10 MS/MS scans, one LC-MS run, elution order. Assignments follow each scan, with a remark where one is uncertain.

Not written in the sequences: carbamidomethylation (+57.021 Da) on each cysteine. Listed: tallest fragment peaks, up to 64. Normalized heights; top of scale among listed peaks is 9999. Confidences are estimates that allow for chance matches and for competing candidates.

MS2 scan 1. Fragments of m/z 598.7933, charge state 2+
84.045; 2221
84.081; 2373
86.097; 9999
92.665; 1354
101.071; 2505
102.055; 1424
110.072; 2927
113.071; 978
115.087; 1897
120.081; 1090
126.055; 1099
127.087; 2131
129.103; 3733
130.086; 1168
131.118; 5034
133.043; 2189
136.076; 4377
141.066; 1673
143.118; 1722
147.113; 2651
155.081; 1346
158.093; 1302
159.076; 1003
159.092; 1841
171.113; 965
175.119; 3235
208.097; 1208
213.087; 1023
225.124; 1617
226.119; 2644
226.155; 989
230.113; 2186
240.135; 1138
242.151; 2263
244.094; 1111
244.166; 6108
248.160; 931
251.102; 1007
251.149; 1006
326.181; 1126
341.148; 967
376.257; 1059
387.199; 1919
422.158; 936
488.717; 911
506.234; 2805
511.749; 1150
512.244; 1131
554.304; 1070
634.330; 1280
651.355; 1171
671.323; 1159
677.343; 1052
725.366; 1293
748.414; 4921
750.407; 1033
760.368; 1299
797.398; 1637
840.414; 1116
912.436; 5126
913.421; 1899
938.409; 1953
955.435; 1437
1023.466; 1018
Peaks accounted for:
ion	m/z
y1 +K	147.11
y2 +T	248.16
y5 +EEK[+43.0058]	677.34
y6 +Y	840.41
y7 +D	955.44
b2 +LQ	242.15
y1-H2O	129.10
y1-NH3	130.09
y7-NH3	938.41
b2-NH3	225.12
internal-YEE	422.16
Imm-E-H2O	84.05
Imm-K-NH3	84.08
Imm-L/I	86.10
Imm-Q	101.07
Imm-E	102.06
Imm-Y	136.08
Call: LQDYEEK[+43.0058]TK, 55%; anything else, 45%

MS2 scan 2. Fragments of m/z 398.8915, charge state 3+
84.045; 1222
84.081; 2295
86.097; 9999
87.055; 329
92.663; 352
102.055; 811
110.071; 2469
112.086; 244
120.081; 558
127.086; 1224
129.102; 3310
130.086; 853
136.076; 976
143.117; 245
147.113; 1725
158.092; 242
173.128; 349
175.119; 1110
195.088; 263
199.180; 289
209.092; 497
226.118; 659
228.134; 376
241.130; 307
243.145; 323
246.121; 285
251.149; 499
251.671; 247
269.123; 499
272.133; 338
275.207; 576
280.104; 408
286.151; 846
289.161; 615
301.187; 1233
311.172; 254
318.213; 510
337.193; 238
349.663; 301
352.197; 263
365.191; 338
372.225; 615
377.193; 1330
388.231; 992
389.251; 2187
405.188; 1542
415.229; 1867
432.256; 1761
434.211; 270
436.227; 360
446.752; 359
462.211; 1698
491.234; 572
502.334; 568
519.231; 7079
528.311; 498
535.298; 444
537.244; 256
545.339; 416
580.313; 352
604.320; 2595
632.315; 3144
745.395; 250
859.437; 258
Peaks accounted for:
ion	m/z
y1 +K	147.11
y2 +K[+43.0058]	318.21
y3 +N	432.26
y4 +I	545.34
b6	537.24
b6 2+	269.12
y1-H2O	129.10
y1-NH3	130.09
y2-NH3	301.19
y3-NH3	415.23
y4-NH3	528.31
y8-NH3 2+	446.75
b4-H2O	405.19
b5-H2O	462.21
b6-H2O	519.23
b7-H2O	632.32
b8-H2O	745.40
b9-H2O	859.44
a1	102.06
internal-HG	195.09
internal-IN	228.13
internal-NK[+43.0058]	286.15
internal-HGGL	365.19
Imm-E-H2O	84.05
Imm-K-NH3	84.08
Imm-L/I	86.10
Imm-N	87.06
Imm-H	110.07
Call: EGVHGGLINK[+43.0058]K, 90%
Calculated monoisotopic mass: 1193.6517 Da
Precursor mass error: +0.8 ppm

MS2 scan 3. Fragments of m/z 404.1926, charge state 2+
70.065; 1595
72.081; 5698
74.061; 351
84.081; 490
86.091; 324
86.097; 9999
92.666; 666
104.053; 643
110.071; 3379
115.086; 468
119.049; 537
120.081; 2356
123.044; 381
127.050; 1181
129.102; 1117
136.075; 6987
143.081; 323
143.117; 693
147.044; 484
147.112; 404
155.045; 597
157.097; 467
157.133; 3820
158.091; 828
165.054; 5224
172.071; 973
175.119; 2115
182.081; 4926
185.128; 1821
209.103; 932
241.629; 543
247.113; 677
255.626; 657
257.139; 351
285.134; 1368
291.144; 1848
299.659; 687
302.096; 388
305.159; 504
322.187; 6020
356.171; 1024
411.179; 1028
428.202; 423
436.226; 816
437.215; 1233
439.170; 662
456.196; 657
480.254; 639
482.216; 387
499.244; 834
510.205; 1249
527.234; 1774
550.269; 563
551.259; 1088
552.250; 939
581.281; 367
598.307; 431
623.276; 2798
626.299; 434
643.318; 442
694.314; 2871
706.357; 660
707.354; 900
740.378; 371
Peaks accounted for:
ion	m/z
y1 +Y	182.08
b2 +GN	172.07
b4 +FH	456.20
b5 +A	527.23
b6 +V	626.30
b2-NH3	155.05
b4-NH3	439.17
b5-NH3	510.21
a3	291.14
a4	428.20
a6	598.31
internal-FHA	356.17
Imm-V	72.08
Imm-H	110.07
Imm-F	120.08
Imm-Y	136.08
Call: GNFHAVY, 25%; anything else, 75%

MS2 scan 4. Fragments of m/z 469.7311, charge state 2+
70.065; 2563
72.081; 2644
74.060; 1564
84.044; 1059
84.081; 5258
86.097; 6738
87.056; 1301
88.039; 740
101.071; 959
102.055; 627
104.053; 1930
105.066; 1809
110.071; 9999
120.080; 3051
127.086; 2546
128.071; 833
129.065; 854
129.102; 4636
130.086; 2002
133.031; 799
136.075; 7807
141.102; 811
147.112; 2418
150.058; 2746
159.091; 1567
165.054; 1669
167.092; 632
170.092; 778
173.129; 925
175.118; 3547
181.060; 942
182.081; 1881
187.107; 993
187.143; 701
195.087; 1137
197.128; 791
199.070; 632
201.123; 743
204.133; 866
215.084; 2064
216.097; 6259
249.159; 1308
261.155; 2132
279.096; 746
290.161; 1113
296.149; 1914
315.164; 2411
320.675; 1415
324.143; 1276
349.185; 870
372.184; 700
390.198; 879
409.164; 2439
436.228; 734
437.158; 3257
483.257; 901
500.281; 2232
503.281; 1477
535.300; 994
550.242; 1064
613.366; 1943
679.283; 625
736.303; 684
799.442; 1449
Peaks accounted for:
ion	m/z
y1 +Y	182.08
b2 +SQ	216.10
b3 +V	315.16
y2-NH3	279.10
y4-NH3	437.16
b2-NH3	199.07
Imm-V	72.08
Imm-T	74.06
Imm-Q-NH3	84.04
Imm-N	87.06
Imm-Q	101.07
Imm-Y	136.08
Call: SQVVAGTNY, 35%; anything else, 65%

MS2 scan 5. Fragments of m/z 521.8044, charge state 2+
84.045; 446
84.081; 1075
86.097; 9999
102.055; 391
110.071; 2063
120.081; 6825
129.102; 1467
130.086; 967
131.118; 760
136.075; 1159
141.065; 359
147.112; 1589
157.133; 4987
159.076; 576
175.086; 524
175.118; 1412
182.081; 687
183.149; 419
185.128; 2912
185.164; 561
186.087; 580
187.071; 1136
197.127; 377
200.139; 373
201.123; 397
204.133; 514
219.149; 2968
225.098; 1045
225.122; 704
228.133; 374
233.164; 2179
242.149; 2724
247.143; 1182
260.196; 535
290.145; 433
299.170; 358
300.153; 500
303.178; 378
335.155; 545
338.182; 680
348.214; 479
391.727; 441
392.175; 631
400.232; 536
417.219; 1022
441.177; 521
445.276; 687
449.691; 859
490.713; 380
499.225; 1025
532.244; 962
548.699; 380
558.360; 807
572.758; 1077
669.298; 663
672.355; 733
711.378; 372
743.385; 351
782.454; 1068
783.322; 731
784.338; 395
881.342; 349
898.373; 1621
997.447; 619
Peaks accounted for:
ion	m/z
y1 +K	147.11
y2 +I	260.20
y4 +AN	445.28
y5 +L	558.36
y6 2+ +H	348.21
y7 +S	782.45
y7 2+	391.73
y1-H2O	129.10
y1-NH3	130.09
a2	233.16
internal-LAN	299.17
internal-ISH	338.18
Imm-K-NH3	84.08
Imm-L/I	86.10
Imm-H	110.07
Imm-F	120.08
Call: FISHLANIK, 90%
Calculated monoisotopic mass: 1041.5971 Da
Precursor mass error: -2.7 ppm

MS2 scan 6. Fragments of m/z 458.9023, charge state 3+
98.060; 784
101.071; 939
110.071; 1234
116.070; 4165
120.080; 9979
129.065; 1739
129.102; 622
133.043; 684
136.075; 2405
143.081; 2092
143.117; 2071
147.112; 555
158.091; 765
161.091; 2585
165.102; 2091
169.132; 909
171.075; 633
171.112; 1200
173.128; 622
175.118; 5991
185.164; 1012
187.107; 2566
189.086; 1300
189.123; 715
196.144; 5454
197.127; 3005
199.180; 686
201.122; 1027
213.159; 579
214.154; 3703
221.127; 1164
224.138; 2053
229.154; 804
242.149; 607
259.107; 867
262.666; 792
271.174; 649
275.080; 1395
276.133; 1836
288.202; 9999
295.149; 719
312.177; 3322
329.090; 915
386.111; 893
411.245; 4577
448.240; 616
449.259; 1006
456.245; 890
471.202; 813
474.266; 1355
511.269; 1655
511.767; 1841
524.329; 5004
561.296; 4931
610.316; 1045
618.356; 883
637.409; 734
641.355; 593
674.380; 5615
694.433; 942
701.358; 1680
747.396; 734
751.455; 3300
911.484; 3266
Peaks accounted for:
ion	m/z
y1 +R	175.12
y2 +H	312.18
y3 +V	411.25
y4 +L	524.33
y4 2+	262.67
y5 +I	637.41
y6 +G	694.43
y7 +G	751.46
y8 +C	911.48
y8 2+	456.25
b2 +ST	189.09
y1-NH3	158.09
y2-NH3	295.15
y9-NH3 2+	511.77
b2-H2O	171.08
a2	161.09
internal-CGG	275.08
Imm-Q	101.07
Imm-H	110.07
Imm-F	120.08
Imm-C(cam)	133.04
Call: STFQCGGILVHR, 99%
Calculated monoisotopic mass: 1373.6874 Da
Precursor mass error: -1.7 ppm

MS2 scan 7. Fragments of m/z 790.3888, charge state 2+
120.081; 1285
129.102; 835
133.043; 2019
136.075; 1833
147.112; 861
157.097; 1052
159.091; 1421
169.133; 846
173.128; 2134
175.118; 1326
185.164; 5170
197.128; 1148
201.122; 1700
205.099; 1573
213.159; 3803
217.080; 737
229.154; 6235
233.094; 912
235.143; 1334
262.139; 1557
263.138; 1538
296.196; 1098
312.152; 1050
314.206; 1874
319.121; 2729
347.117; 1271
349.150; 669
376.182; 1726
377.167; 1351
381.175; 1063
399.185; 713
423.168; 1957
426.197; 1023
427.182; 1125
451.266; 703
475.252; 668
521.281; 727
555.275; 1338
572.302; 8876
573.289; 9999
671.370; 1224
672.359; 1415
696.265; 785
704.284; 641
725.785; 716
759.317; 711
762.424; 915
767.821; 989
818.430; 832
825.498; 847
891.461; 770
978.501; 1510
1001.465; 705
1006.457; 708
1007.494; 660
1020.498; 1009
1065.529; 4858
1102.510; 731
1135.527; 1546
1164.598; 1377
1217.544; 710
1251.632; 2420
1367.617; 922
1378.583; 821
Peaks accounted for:
ion	m/z
y1 +K	147.11
y2 +D	262.14
y3 +N	376.18
y4 +V	475.25
y5 +P	572.30
y6 +V	671.37
y9 +SN[+0.9840]F	1020.50
y10 +D	1135.53
y12 +TM	1367.62
b2 +IV	213.16
b3 +T	314.21
y1-H2O	129.10
y5-NH3	555.28
b3-H2O	296.20
a2	185.16
internal-PVND	426.20
Imm-F	120.08
Call: IVTMDSN[+0.9840]FVPVNDK, 95%
Calculated monoisotopic mass: 1578.7600 Da
Precursor mass error: +2.0 ppm

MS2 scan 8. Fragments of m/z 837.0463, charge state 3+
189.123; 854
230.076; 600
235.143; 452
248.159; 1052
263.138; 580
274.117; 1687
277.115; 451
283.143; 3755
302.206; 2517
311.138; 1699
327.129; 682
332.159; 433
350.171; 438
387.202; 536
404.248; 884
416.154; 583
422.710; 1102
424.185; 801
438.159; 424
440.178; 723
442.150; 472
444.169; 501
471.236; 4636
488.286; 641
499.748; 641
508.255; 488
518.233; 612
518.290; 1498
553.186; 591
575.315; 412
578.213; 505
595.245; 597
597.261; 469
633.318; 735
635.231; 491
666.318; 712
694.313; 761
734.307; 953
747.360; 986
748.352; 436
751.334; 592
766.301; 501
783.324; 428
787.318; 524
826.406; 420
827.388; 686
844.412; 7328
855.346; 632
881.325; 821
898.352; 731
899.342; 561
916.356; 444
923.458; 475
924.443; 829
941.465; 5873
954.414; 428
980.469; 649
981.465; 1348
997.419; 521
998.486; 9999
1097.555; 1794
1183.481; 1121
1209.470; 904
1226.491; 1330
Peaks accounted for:
ion	m/z
y2 +TK	248.16
y4 +GV	404.25
y5 +N	518.29
y6 +D	633.32
y7 +N	747.36
y8 +P	844.41
y8 2+	422.71
y9 +P	941.47
y9 2+	471.24
y10 +G	998.49
y10 2+	499.75
y11 +V	1097.56
b2 +YF	311.14
b6	783.32
b7 +D	898.35
b8 +V	997.42
b10 +ND	1226.49
y8-H2O	826.41
y8-NH3	827.39
y9-H2O	923.46
y9-NH3	924.44
y10-H2O	980.47
y10-NH3	981.47
b6-NH3	766.30
b7-NH3	881.33
b10-NH3	1209.47
a2	283.14
internal-ND	230.08
internal-PND	327.13
internal-NDW	416.15
internal-DVND	444.17
internal-PPNDNG	595.25
internal-PNDNGV	597.26
Call: YFE[+43.9898]NGKDVNDWVGPPNDNGVTK, 45%; anything else, 55%

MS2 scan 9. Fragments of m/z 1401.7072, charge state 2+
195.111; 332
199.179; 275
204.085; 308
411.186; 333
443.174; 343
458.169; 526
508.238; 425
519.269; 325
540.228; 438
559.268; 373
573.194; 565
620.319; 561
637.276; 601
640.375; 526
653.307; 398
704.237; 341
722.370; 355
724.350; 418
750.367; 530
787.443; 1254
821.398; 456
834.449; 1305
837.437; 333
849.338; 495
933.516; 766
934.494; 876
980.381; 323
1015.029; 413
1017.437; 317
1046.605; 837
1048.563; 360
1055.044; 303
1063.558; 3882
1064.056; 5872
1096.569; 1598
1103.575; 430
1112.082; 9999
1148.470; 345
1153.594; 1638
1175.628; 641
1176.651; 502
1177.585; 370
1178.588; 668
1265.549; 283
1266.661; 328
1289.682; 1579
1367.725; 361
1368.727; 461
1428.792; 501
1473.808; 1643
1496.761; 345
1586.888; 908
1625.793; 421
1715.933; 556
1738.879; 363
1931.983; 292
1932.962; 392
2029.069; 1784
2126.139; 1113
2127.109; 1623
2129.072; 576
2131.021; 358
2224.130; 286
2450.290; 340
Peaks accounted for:
ion	m/z
y6	640.38
y7 +F	787.44
y10 +PPD	1096.57
y11 +G	1153.59
y12 +L	1266.66
y13 +T	1367.73
y14 +E	1496.76
y15 +E	1625.79
y16 +L	1738.88
b5	559.27
y21-NH3 2+	1177.59
y13 isotope	1368.73
Call: TDTLQIEDFLEETLGPPDFPSLAPR as its M+1 isotope, 90%
Calculated monoisotopic mass: 2800.3807 Da

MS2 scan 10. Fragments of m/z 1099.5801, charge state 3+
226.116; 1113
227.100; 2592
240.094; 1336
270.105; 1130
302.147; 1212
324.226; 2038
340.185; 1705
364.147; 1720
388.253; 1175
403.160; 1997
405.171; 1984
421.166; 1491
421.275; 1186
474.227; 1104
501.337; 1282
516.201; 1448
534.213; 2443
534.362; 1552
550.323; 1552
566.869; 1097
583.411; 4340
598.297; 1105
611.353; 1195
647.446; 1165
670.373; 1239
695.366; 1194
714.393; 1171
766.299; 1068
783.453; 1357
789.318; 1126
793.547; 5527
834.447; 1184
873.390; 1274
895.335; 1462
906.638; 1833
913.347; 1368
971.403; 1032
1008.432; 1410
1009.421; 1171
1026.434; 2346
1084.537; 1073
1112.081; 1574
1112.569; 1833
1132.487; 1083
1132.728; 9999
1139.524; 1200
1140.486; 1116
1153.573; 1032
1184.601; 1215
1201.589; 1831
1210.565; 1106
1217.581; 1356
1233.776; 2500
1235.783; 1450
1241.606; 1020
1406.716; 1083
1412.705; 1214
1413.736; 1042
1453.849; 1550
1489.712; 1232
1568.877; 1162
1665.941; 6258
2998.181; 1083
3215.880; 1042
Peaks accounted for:
ion	m/z
y5	583.41
y7 +PL	793.55
y8 +L	906.64
y10 +PE	1132.73
y10 2+	566.87
y11 +T	1233.78
y13 +GY	1453.85
y14 +D	1568.88
y15 +P	1665.94
b3 +EQY	421.17
b7	913.35
b8 +I	1026.43
b9 +I	1139.52
b10 +A	1210.57
b2-H2O	240.09
b3-H2O	403.16
b6-H2O	766.30
b7-H2O	895.34
b8-H2O	1008.43
b8-NH3	1009.42
internal-PE	227.10
internal-PDG	270.11
internal-LPL	324.23
internal-PEL	340.19
internal-ESF	364.15
internal-LPLP	421.28
internal-PDGYT	534.21
internal-PLPLI	534.36
internal-PELPL	550.32
internal-PLPLII	647.45
Call: EQYESFEIIAFATTPDGYTPELPLPLIIK as its M+1 isotope, 90%
Calculated monoisotopic mass: 3294.6952 Da

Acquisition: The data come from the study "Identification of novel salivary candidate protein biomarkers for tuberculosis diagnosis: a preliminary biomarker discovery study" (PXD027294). Source species: Homo sapiens. Sample conditions: material: saliva. The digesting enzyme was trypsin. Acquired on Q Exactive with HCD.